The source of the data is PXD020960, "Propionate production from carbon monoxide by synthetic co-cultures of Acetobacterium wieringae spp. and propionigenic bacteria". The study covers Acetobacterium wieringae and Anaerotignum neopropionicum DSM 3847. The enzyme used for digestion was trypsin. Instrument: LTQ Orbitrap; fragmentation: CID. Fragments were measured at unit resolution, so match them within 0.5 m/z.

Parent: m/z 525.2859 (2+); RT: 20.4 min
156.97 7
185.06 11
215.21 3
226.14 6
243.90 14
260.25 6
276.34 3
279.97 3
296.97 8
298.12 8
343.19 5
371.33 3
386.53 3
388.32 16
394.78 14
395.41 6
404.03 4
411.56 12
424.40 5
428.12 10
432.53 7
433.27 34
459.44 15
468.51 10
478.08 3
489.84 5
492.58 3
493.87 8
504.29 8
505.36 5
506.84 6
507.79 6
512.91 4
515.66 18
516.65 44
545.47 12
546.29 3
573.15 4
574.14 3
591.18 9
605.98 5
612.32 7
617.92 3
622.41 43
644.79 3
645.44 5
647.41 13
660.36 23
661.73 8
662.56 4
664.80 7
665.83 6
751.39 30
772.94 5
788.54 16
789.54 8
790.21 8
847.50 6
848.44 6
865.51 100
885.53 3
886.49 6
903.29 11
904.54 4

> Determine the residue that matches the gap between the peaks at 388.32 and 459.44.
A difference of 71.12 is observed; it matches alanine (A), residue mass 71.04.

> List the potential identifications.
ALNEYAQLK [99%]

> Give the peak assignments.
865.51: y7; 516.65: parent-H2O++; 622.41: y5; 433.27: y7++; 751.39: y6; 388.32: y3; 459.44: y4; 903.29: b8; 185.06: b2; 428.12: b4; 591.18: b5; 790.21: b7; 156.97: a2; 260.25: y2; 886.49: b8-NH3; 573.15: b5-H2O; 885.53: b8-H2O

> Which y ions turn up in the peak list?
y2, y3, y4, y5, y6 and y7.

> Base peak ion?
The signal at m/z 865.51 is annotated y7: the last 7 residues (NEYAQLK), charge 1+.

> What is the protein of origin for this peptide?
Penicillin-binding protein 1A (pbpF, A0A1F2PIV6, Acetobacterium wieringae), residues 291 to 299.

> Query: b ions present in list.
b2, b4, b5, b7 and b8.